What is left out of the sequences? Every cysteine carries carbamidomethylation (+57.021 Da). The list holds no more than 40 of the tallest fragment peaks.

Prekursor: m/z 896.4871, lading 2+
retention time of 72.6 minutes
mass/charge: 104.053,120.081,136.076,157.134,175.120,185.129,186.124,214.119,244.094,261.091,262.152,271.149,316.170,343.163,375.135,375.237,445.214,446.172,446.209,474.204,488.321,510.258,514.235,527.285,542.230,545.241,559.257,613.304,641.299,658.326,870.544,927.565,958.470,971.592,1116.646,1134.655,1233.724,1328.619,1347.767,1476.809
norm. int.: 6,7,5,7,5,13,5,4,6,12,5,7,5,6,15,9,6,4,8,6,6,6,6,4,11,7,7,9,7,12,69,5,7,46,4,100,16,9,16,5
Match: LAMENVYTPTALILSR, very strong, 99%
Monoisotopic mass: 1790.9601 Da
Error: -0.2 ppm
Bond coverage: 11 of 15
Order taken from the database: L1-A2, P9-L12
Peak labels: 1134.655 (y10); 870.544 (y8); 971.592 (y9); 1347.767 (y12); 1233.724 (y11); 375.135 (MEN internal); 185.129 (b2); 658.326 (b6); 261.091 (ME internal); 542.230 (b5-NH3); 375.237 (y3); 641.299 (b6-NH3); 157.134 (a2); 559.257 (b5); 104.053 (immonium M); 474.204 (MENV internal); 488.321 (y4); 343.163 (ENV internal); 445.214 (b4); 244.094 (EN internal); 175.120 (y1); 316.170 (b3); 262.152 (y2); 136.076 (immonium Y); 1476.809 (y13); 186.124 (NV-CO internal); 1116.646 (y10-H2O); 214.119 (NV internal); 446.172 (AMEN internal)

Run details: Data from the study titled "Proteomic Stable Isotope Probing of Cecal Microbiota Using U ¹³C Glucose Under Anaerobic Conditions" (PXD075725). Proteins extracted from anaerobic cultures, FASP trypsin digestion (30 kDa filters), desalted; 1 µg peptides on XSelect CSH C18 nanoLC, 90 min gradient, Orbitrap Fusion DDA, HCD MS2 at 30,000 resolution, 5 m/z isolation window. The sample: organism: mouse cecal microbiota; treatment: 100% U-13C glucose labelling; medium: deoxygenated M9 medium with 0.3 g/L sodium thioglycolate; setting: anaerobic incubation. Proteolysis: trypsin. Instrument = Orbitrap Fusion Lumos; fragmentation = HCD.